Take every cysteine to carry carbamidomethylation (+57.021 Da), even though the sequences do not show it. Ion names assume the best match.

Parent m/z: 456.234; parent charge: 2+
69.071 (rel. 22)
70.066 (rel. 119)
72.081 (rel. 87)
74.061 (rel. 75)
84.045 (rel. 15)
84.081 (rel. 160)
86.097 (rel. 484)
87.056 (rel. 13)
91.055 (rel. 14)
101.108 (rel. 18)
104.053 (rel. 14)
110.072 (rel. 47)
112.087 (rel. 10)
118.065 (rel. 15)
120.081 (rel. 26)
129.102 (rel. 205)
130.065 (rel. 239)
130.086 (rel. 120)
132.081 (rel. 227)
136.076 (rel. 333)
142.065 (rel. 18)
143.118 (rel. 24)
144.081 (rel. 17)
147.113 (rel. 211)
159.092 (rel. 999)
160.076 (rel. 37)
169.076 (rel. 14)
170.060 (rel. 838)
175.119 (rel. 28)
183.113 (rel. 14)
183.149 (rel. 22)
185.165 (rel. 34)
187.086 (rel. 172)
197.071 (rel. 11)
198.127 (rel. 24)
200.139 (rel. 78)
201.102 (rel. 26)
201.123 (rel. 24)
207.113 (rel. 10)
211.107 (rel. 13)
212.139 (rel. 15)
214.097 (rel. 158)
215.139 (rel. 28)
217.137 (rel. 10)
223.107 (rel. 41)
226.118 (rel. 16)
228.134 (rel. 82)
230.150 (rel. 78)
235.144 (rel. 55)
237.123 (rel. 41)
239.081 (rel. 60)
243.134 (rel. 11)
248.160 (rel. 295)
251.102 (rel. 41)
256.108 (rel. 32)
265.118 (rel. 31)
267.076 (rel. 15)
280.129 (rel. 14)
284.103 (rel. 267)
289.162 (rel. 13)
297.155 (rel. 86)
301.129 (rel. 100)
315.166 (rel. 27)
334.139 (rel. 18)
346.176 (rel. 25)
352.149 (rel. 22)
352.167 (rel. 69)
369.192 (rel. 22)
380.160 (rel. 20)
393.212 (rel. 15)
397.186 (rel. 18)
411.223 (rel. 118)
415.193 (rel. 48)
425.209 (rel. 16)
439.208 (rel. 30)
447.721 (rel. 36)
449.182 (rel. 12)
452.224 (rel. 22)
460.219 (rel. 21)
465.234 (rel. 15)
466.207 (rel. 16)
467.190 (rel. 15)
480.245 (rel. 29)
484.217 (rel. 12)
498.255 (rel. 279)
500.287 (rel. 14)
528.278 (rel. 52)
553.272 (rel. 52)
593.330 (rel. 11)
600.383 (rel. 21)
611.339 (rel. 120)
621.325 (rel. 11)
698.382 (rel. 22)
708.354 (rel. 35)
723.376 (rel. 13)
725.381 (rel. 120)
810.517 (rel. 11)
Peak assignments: T immonium (74.061), K-NH3 immonium (84.081), L/I immonium (86.097), N immonium (87.056), K immonium (101.108), y1-H2O (129.102), y1-NH3 (130.086), Y immonium (136.076), y1 (147.113), W immonium (159.092), int. IS-H2O (183.113), int. NI-CO (200.139), int. IS (201.123), int. SY-CO (223.107), int. NI (228.134), y2-H2O (230.150), int. YT-CO (237.123), y2 (248.160), int. SY (251.102), int. YT (265.118), b2-NH3 (284.103), int. NIS-H2O (297.155), b2 (301.129), int. NIS (315.166), int. SYT-H2O (334.139), int. SYT (352.149), y3-H2O (393.212), b3-NH3 (397.186), y3 (411.223), precursor-NH3 2+ (447.721), int. ISYT (465.234), y4-H2O (480.245), b4-NH3 (484.217), y4 (498.255), y5-H2O (593.330), y5 (611.339), y6-NH3 (708.354), y6 (725.381)
Peptide matches:
1. WNISYTK | confident
PTMs: none
Molecular formula: C43H62N10O12
Calculated mass: 910.4549 Da
Bonds covered: 6 of 6
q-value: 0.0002
Observed mass: 910.453 Da
Order not shown by the fragments: none

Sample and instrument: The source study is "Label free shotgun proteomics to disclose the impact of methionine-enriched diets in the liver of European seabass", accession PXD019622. Biological source: Dicentrarchus labrax. Experimental condition: material: liver; time: 85 days of feeding. Enzymatic digestion was performed using trypsin. Measured on Q Exactive.